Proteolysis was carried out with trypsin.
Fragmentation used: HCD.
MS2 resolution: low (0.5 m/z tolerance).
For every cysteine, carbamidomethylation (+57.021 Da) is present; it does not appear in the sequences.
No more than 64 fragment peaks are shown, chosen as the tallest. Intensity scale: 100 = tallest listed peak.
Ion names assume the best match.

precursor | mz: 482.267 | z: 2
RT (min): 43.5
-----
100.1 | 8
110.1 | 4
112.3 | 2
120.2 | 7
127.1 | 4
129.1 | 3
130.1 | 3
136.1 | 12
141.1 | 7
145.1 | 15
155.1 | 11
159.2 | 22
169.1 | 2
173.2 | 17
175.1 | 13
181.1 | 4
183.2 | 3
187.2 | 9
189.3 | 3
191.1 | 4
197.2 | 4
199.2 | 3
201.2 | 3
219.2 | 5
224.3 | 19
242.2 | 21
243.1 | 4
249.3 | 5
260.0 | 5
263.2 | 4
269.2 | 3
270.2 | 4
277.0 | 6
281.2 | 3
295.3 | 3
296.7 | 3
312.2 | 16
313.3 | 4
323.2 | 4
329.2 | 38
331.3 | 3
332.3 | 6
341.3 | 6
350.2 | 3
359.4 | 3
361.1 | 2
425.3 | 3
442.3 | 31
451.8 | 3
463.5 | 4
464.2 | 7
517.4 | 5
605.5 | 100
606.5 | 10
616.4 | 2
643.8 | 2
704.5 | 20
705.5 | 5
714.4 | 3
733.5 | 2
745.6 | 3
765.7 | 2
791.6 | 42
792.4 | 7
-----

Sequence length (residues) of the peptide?
The peptide is 9 residues long.

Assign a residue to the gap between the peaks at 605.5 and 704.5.
The interval measures 99.0 and matches valine (V), residue mass 99.1.

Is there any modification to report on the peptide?
No reportable modification.

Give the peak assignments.
y1 +R = 175.1; y3 +PG = 329.2; y4 +L = 442.3; y5 +Y = 605.5; y6 +V = 704.5; y7 +S = 791.6; b2 +AT = 173.2; b4 +SV = 359.4; y3-17 = 312.2; y4-17 = 425.3; b2-18 = 155.1; b3-18 = 242.2; b4-18 = 341.3; a2 = 145.1; a4 = 331.3; Imm-Y = 136.1; y5 iso1 = 606.5; y6 iso1 = 705.5; y7 iso1 = 792.4

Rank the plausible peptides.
{"ATSVYLPGR": 0.99}

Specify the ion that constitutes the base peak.
m/z 605.5 is identified as y5, representing the last 5 residues (YLPGR), charge 1+.

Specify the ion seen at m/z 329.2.
The peak at m/z 329.2 is assigned to y3, which represents the last 3 residues (PGR), charge 1+.

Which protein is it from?
Ribonuclease R (rnr, Q9RXG0), residues 316 to 324.

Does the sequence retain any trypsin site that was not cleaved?
The peptide contains none.